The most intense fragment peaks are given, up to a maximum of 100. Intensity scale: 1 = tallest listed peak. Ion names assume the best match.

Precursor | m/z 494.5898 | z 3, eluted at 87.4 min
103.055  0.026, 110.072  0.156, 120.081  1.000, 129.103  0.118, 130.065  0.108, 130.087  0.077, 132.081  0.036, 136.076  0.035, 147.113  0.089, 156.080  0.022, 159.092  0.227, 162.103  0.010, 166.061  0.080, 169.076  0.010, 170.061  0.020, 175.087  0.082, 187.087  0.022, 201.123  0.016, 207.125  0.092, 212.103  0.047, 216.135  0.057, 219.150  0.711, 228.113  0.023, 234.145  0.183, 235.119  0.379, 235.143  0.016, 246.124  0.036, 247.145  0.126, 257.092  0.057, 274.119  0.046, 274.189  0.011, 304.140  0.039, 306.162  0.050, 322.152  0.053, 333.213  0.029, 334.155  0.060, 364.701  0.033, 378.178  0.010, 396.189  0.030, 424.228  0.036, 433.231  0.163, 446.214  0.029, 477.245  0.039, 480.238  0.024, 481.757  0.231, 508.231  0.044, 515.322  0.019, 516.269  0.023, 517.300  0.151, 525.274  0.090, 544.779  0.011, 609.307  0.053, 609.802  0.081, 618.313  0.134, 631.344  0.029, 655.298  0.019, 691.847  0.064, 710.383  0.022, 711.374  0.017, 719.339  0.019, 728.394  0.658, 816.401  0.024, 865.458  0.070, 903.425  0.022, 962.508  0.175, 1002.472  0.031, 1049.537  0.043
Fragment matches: 147.113: y1, 234.145: y2, 333.213: y3, 517.300: y5, 631.344: y6, 728.394: y7, 364.701: y7++, 865.458: y8, 962.508: y9, 481.757: y9++, 1049.537: y10, 525.274: y10++, 618.313: y11++, 691.847: y12++, 247.145: b2, 129.103: y1-H2O, 130.087: y1-NH3, 216.135: y2-H2O, 710.383: y7-H2O, 711.374: y7-NH3, 424.228: y8-H2O++, 516.269: y10-H2O++, 609.307: y11-H2O++, 609.802: y11-NH3++, 219.150: a2, 207.125: PH-CO internal, 212.103: PN internal, 235.119: PH internal, 246.124: WS-CO internal, 274.119: WS internal, 304.140: SPH-H2O internal, 306.162: FW-CO internal, 322.152: SPH internal, 334.155: FW internal, 396.189: PNPS internal, 446.214: PHPN internal, 508.231: WSPH internal, 110.072: imm. H, 120.081: imm. F, 159.092: imm. W
Best match: VFWSPHPNPSVSK, 99%
Modified residues: none; Molecular formula: C70H100N18O18; Calculated mass: 1480.7463 Da; Precursor mass error: +0.9 ppm; Bond coverage: 11 of 12; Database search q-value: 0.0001

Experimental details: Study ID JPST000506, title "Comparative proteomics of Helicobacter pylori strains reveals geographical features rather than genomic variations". Conditions of this sample: organism: Helicobacter pylori. Protease: trypsin.